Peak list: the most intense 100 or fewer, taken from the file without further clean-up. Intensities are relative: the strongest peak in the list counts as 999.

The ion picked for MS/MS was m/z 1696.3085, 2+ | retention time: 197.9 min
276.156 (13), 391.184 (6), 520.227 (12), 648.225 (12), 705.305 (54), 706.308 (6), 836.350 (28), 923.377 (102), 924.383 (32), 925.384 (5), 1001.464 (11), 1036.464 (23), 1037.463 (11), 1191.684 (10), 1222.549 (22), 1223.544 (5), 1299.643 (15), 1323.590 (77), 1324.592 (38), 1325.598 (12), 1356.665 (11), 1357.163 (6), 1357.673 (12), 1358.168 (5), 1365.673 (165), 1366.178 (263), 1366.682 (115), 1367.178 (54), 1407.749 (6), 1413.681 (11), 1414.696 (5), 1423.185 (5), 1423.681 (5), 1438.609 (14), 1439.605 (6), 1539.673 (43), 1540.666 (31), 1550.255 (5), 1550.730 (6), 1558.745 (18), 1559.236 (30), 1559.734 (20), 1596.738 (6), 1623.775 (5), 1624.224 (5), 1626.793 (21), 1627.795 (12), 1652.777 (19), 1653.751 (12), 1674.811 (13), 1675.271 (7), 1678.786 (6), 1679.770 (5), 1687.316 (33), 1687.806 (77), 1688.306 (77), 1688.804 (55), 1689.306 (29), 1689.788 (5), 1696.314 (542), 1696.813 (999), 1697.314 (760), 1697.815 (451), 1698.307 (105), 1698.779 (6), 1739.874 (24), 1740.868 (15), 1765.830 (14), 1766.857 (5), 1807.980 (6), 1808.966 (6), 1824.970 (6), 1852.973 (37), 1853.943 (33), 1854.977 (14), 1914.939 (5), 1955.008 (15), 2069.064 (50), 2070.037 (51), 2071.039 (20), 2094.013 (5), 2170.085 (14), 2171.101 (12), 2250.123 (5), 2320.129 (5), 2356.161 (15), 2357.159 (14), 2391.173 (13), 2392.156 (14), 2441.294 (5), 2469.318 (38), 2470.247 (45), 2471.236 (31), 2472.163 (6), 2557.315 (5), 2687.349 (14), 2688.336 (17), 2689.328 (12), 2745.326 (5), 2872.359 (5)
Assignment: LSMTNDPLEAARGGNVLITDTWISMGQEDEK
Assignment confidence: very strong, 99%
Modifications: none
Elemental formula: C143H231N39O52S2
Precursor mass error: -1.4 ppm
Explained intensity: 90%
Cleavages seen: 20 of 30
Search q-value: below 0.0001
Measured neutral mass: 3390.602 Da
Order not fixed by the main ion series: L1-N5, P7-E9, A11-R12, N15-V16, G26-Q27, E30-K31
Fragment annotation: 276.16 [y2], 391.18 [y3], 520.23 [y4], 705.31 [y6], 836.35 [y7], 923.38 [y8], 1036.46 [y9], 1222.55 [y10], 1323.59 [y11], 1438.61 [y12], 1539.67 [y13], 1652.78 [y14], 1765.83 [y15], 2320.13 [y21], 2391.17 [y22], 1365.67 [y25 2+], 1423.19 [y26 2+], 1001.46 [b9], 1299.64 [b12], 1356.67 [b13], 1413.68 [b14], 1626.79 [b16], 1739.87 [b17], 1852.97 [b18], 2069.06 [b20], 2170.09 [b21], 2356.16 [b22], 2687.35 [b25], 2872.36 [b27], 1558.75 [b29 2+], 1550.26 [b29-NH3 2+], 1824.97 [a18], 1687.32 [prec-H2O 2+], 1687.81 [prec-NH3 2+], 1696.31 [prec 2+], 706.31 [y6 isotope], 924.38 [y8 isotope], 925.38 [y8 2nd isotope], 1037.46 [y9 isotope], 1223.54 [y10 isotope], 1324.59 [y11 isotope], 1325.60 [y11 2nd isotope], 1357.67 [b13 isotope], 1366.18 [y25 2+ isotope], 1366.68 [y25 2+ 2nd isotope], 1367.18 [y25 2+ 3rd isotope], 1414.70 [b14 isotope], 1423.68 [y26 2+ isotope], 1439.61 [y12 isotope], 1540.67 [y13 isotope], 1559.24 [b29 2+ isotope], 1559.73 [b29 2+ 2nd isotope], 1627.80 [b16 isotope], 1688.31 [prec-NH3 2+ isotope], 1688.80 [prec-NH3 2+ 2nd isotope], 1689.31 [prec-NH3 2+ 3rd isotope], 1696.81 [prec 2+ isotope], 1697.31 [prec 2+ 2nd isotope], 1697.82 [prec 2+ 3rd isotope], 1740.87 [b17 isotope], 2171.10 [b21 isotope], 2357.16 [b22 isotope], 2688.34 [b25 isotope], 2689.33 [b25 2nd isotope]

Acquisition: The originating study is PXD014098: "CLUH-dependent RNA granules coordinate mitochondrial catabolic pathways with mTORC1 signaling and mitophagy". Material from Mus musculus was analysed. Recorded for this sample: material: primary hepatocytes; genotype: liver-specific Cluh knockout. Peptides were generated by digestion with trypsin. Data were collected with HCD fragmentation on Q Exactive.